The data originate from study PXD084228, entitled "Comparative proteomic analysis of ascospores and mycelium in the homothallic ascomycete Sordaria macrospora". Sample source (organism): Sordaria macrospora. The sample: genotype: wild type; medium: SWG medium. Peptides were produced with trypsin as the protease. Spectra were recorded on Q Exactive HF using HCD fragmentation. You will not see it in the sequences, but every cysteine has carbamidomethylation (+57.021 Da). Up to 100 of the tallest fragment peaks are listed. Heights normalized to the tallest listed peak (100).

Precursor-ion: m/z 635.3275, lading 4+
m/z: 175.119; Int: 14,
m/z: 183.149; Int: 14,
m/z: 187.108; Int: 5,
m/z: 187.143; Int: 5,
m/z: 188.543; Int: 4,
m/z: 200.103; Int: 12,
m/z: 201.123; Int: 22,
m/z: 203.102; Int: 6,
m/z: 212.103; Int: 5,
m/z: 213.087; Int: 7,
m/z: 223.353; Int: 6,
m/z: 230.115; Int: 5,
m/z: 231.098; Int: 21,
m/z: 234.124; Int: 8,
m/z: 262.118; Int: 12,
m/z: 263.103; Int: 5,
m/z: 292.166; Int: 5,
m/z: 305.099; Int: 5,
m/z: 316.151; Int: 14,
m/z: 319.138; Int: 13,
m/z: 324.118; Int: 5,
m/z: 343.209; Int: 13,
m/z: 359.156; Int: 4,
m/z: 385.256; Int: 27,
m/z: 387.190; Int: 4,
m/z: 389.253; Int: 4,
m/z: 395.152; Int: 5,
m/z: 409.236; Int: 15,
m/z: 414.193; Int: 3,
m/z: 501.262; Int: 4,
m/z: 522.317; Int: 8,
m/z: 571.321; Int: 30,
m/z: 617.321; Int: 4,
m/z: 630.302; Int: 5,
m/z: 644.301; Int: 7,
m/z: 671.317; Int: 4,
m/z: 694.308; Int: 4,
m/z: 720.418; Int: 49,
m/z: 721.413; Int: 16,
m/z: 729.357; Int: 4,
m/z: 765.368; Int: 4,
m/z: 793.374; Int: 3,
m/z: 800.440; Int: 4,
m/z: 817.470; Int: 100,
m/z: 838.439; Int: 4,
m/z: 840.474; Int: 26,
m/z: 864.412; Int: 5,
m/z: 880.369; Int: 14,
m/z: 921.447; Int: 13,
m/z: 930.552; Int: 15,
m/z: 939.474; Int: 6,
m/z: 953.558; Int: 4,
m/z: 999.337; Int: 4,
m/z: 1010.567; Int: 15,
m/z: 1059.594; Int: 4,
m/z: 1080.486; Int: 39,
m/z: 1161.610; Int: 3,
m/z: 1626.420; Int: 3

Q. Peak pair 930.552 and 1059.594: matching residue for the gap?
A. The separation is 129.042, consistent with glutamate (E) at residue mass 129.043.

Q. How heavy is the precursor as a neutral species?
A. Evaluating 4 × (m/z − 1.00728) gives 2537.281 Da.

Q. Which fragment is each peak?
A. 175.119: y_1, 385.256: y_3, 522.317: y_4, 720.418: y_6, 817.470: y_7, 409.236: y_7^2+, 930.552: y_8, 1059.594: y_9, 201.123: b_2, 316.151: b_3, 387.190: b_4, 793.374: b_7, 864.412: b_8, 1080.486: b_10, 800.440: y_7-NH3, 200.103: internal AQ, 203.102: internal TE-CO, 212.103: internal QT-H2O, 213.087: internal TE-H2O, 230.115: internal QT, 231.098: internal TE, 292.166: internal YK, 359.156: internal QTE

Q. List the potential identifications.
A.
1) SLDAYKN[Deamidated]ATDVAQTELPPTHPIR (0.95)

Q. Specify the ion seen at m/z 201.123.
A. m/z 201.123 is b_2: the first 2 residues (SL), charge 1+.

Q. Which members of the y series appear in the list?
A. y1, y3, y4, y6, y7, y8 and y9.

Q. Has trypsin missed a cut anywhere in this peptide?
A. Missed cleavages: 1; C-terminal to K6.

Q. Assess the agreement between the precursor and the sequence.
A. Calculated m/z 635.3263 implies an error of +1.9 ppm.